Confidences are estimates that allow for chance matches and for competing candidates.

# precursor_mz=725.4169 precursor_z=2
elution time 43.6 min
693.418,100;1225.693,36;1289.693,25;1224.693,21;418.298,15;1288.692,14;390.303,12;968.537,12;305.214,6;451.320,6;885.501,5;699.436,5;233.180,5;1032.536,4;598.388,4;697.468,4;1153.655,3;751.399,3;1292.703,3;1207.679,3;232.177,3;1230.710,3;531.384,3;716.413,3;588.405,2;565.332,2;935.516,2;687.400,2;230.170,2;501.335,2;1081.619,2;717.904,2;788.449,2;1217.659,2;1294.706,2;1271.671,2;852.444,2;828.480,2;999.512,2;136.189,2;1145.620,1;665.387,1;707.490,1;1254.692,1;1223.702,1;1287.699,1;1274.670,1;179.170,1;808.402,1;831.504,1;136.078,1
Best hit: (tmtpro)-IM(ox)GETFK(tmtpro)
P(correct): 0.99
Competing matches: none in contention
Modifications: a TMTpro tag on the N-terminus, oxidation on M2 and a TMTpro tag on K7 | Bonds covered: 6 of 6 | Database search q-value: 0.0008 | Organism: Mus musculus
Peak labels: {"451.32": "y1", "598.39": "y2", "699.44": "y3", "828.48": "y4", "885.50": "y5", "1032.54": "y6", "418.30": "b1", "565.33": "b2", "751.40": "b4", "852.44": "b5", "999.51": "b6", "968.54": "y6-CH4SO", "501.34": "b2-CH4SO", "687.40": "b4-CH4SO", "788.45": "b5-CH4SO", "935.52": "b6-CH4SO", "390.30": "a1", "693.42": "prec-CH4SO^2", "716.41": "prec-H2O^2", "305.21": "cleaved tag"}

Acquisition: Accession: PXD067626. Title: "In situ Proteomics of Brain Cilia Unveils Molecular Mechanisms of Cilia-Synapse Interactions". This sample is of Mus musculus origin. The sample: extract: streptavidin-enriched biotinylated proteins; fraction: fraction 8. Protein digestion was performed with trypsin. Fragmentation by HCD.